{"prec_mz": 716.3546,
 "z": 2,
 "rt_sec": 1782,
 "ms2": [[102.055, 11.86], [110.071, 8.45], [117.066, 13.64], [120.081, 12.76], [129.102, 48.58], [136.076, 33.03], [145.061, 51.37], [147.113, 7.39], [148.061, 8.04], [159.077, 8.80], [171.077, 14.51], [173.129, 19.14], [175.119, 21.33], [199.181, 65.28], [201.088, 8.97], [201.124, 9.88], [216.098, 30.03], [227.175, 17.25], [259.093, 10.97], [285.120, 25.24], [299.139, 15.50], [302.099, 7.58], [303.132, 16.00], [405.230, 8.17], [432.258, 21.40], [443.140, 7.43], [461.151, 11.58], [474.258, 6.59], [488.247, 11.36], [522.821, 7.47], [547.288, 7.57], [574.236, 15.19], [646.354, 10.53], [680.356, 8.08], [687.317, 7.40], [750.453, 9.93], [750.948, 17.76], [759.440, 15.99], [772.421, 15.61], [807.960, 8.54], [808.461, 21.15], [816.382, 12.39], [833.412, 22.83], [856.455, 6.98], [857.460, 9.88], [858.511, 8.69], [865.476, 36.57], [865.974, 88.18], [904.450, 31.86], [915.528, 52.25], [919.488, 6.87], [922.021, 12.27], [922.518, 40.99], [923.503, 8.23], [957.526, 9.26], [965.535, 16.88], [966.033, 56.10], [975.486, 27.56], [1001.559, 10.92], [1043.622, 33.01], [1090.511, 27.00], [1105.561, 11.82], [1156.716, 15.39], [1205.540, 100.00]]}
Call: LIDDAAHQFM(+15.99)VR - likely; else LIDDAAH(+15.99)QFMVR - long shot
The doubt is over which residue is modified.
Protein's organism: Methanococcus maripaludis
Observed mass: 1430.695 Da
Peak annotations (first sequence):
ion	m/z
y1 +R	175.119
y6	833.412
y7 +A	904.450
y8 +A	975.486
y8++	488.247
y9 +D	1090.511
y10 +D	1205.540
b2 +LI	227.175
y6-NH3	816.382
a2	199.181
DDA internal	302.099
Imm-H	110.071
Imm-F	120.081
Probable co-eluting peptide: SGASIDDTELIKGVLVDKER/3 at m/z 715.72, with b2 145.061, b3 216.098, b4 303.132, y3 432.258, y4 547.288, y5 646.354, y6 759.440, y7 858.511, y8 915.528, y9 1043.622, y10 1156.716

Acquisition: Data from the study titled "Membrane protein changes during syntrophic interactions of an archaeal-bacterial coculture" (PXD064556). Organisms in this study: Nitratidesulfovibrio vulgaris str. Hildenborough and Methanococcus maripaludis S2. Experimental condition: treatment: monoculture; material: whole cells; medium: CCMA medium, anaerobic, 37 °C; time: stationary phase. Digested with trypsin. The measurements used Orbitrap Exploris 480 as the mass spectrometer and HCD for fragmentation.